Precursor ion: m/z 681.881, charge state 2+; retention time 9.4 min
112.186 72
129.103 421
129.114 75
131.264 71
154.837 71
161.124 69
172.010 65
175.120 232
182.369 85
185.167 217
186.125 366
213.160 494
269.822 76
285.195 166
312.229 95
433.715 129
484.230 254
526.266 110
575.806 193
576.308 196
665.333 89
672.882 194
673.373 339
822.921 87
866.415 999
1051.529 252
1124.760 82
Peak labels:
y1 +R: 175.120
y4 +GHD: 484.230
y8: 866.415
y8 2+: 433.715
y10 +GK: 1051.529
y10 2+: 526.266
y11 2+ +V: 575.806
b2 +VL: 213.160
b3 +V: 312.229
a2: 185.167
precursor-H2O 2+: 672.882
precursor-NH3 2+: 673.373
internal-GK: 186.125
internal-VGK: 285.195
imm(R): 129.114
y11 2+ isotope: 576.308
Proposed peptides:
#1 VLVGKPGLDGHDR - 0.90
PTMs: none
Chemical formula: C59H99N19O18
Theoretical neutral mass: 1361.7415 Da
Cleavages seen: 5 of 12
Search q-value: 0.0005
Protein match: Methylmalonyl-CoA mutase C-terminal domain protein (DEACI_1923, A0A8S0W7Y1)
Species: Acididesulfobacillus acetoxydans
Precursor neutral mass: 1361.747 Da
Order not shown by the fragments: V1-L2, G4-K5, P6-D9, G10-D12

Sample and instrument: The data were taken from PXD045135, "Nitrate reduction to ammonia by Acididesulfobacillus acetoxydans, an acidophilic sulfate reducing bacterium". The sample originates from Acididesulfobacillus acetoxydans. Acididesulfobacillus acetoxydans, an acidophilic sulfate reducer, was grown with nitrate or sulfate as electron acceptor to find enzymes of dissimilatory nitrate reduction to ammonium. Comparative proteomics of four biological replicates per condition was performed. Sample details: strain: DSM 29876; material: cells; medium: anoxic basal medium with glycerol and yeast extract; time: mid-exponential phase; treatment: sulfate as electron acceptor (20 mM sulfate). Enzyme: trypsin. Spectra were recorded on Orbitrap Exploris 480 using HCD fragmentation.